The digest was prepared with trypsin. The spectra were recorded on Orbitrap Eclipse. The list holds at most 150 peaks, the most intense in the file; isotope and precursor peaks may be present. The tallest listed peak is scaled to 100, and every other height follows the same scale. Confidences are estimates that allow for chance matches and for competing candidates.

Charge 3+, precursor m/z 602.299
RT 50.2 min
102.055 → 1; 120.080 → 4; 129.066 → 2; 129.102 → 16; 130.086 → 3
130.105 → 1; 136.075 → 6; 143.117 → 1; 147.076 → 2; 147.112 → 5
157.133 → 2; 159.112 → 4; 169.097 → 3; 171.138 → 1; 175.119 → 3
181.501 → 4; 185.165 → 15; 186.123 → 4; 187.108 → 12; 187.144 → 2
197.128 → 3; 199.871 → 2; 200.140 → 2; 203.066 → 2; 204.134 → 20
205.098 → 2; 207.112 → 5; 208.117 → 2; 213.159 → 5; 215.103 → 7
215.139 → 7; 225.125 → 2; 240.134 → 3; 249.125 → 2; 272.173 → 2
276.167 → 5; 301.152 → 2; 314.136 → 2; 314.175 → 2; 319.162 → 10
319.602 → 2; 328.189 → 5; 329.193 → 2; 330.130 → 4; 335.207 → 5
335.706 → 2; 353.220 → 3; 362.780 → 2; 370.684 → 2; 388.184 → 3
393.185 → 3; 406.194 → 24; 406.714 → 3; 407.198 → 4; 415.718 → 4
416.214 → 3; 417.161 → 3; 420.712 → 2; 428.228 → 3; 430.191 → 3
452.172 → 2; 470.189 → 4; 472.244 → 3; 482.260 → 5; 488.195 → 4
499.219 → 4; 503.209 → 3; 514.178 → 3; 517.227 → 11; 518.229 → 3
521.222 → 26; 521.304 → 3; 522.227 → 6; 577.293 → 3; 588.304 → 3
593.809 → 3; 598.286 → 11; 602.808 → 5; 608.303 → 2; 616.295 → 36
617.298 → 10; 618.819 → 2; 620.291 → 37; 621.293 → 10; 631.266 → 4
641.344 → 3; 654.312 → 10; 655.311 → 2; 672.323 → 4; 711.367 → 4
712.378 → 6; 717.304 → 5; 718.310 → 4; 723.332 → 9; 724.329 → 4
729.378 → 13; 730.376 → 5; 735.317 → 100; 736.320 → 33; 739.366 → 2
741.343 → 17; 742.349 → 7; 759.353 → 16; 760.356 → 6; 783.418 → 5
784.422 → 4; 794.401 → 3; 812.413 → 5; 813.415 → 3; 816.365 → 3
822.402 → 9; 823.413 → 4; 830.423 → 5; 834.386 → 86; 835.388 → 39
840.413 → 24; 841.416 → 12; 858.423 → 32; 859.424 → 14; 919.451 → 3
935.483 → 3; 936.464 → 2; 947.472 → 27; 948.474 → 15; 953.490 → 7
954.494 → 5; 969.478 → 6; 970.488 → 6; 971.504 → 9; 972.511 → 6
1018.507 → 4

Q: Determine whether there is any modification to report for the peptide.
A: No modification to report.

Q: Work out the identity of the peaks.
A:
147.112 → y1 +K
204.134 → y2 +G
319.162 → y3 +D
406.194 → y4 +S
521.222 → y5 +D
620.291 → y6 +V
735.317 → y7 +D
834.386 → y8 +V
947.472 → y9 +I
672.323 → b6
759.353 → b7 +S
858.423 → b8 +V
971.504 → b9 +I
129.102 → y1-H2O
130.086 → y1-NH3
186.123 → y2-H2O
187.108 → y2-NH3
301.152 → y3-H2O
388.184 → y4-H2O
503.209 → y5-H2O
717.304 → y7-H2O
616.295 → y12-NH3++
225.125 → b2-H2O
353.220 → b3-H2O
482.260 → b4-H2O
654.312 → b6-H2O
741.343 → b7-H2O
840.413 → b8-H2O
420.712 → b8-H2O++
953.490 → b9-H2O
102.055 → a1
215.139 → a2
830.423 → a8
185.165 → int. VI-CO
203.066 → int. DS
213.159 → int. VI
215.103 → int. VD
328.189 → int. IVD
330.130 → int. DVD
417.161 → int. DVDS
430.191 → int. KEGD
130.105 → y1-H2O iso1
329.193 → int. IVD iso1
407.198 → y4 iso1
522.227 → y5 iso1
621.293 → y6 iso1
655.311 → b6-H2O iso1
718.310 → y7-H2O iso1
736.320 → y7 iso1
742.349 → b7-H2O iso1
760.356 → b7 iso1
835.388 → y8 iso1
841.416 → b8-H2O iso1
859.424 → b8 iso1
948.474 → y9 iso1
954.494 → b9-H2O iso1
972.511 → b9 iso1

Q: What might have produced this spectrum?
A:
* EIKEGDSVIVDVDSDGK, 99%

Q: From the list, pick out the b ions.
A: b6, b7, b8 and b9.

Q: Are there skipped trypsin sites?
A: Missed cleavage count: 1; located after K3.